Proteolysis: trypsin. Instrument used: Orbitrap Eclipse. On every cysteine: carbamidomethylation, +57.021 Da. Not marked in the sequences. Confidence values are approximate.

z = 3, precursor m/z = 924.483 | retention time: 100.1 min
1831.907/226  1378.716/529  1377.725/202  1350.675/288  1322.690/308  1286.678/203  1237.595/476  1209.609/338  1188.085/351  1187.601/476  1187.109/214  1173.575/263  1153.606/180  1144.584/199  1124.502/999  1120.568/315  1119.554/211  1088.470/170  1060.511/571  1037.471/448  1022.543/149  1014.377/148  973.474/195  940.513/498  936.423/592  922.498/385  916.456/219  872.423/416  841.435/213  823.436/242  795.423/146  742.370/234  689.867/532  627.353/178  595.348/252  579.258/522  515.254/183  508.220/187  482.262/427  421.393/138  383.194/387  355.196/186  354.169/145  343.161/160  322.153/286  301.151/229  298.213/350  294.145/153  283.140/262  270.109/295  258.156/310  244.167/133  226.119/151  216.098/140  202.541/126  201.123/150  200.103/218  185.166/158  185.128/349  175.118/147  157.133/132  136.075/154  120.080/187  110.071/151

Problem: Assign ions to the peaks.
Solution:
175.12 → y1
200.10 → b2
201.12 → int(TV)
258.16 → y2-CH4SO
270.11 → int(PGD)
283.14 → b3-H2O
301.15 → b3
322.15 → y2
343.16 → int(GAVD)
383.19 → b4-NH3
482.26 → int(PGDIV)
508.22 → y4
515.25 → y5-CH4SO
579.26 → y5
595.35 → int(PGDIVL)
627.35 → b7
742.37 → b8
823.44 → b9-H2O
841.44 → b9
872.42 → y9-CH4SO
916.46 → y18(2+)
922.50 → b10-H2O
936.42 → y9
940.51 → b10
973.47 → y10-CH4SO
1037.47 → y10
1124.50 → y11
1209.61 → b13
1237.60 → y12
1286.68 → y26(2+)
1322.69 → b14
1350.68 → y13
1831.91 → y18

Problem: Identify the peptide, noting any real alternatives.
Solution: AQTVGAVDVVPGDIVLLSTGNSVAADM(ox)R, probability 0.99